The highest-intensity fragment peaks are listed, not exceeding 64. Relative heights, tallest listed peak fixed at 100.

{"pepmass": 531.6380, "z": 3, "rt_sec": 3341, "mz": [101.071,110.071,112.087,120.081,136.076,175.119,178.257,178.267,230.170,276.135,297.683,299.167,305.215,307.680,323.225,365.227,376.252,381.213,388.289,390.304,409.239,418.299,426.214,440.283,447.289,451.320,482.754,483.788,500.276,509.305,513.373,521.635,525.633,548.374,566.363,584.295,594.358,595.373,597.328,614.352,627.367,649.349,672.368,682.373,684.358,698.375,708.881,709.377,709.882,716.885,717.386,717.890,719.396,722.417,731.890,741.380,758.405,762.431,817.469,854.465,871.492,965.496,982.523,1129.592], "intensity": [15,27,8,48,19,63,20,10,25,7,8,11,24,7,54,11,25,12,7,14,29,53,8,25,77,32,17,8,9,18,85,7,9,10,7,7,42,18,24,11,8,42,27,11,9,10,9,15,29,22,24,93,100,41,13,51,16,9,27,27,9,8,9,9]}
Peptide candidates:
#1 (tmtpro)-AAFQLGSPWRR (firm)
Modified residues: a TMTpro tag on the N-terminus | Theoretical neutral mass: 1591.8908 Da | Precursor mass error: +0.9 ppm | Share of listed intensity explained: 36% | Backbone bonds with an ion: 7 of 10 | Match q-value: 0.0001 | Source protein: Aldehyde dehydrogenase, mitochondrial (Aldh2, P47738) | Protein's organism: Mus musculus | Neutral mass: 1591.892 Da | Residues whose order the peaks leave open: G6-S7, P8-R10
Explained peaks:
101.071: imm Q
112.087: imm R-NH3
120.081: imm F
175.119: y(1)
299.167: y(4)-NH3++
305.215: tag ion
307.680: y(4)++
376.252: b(1)
447.289: b(2)
500.276: y(8)++
525.633: parent-H2O+++
566.363: a(3)
594.358: b(3)
597.328: y(4)-NH3
614.352: y(4)
684.358: y(5)-NH3
722.417: b(4)
741.380: y(6)-NH3
758.405: y(6)
854.465: y(7)-NH3
871.492: y(7)
982.523: y(8)-NH3
1129.592: y(9)-NH3

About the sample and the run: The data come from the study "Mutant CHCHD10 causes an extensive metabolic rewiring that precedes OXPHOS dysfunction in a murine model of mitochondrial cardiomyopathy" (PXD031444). Sampled organism(s): Mus musculus. Cleavage enzyme: trypsin. Acquisition: HCD on Orbitrap Fusion Lumos.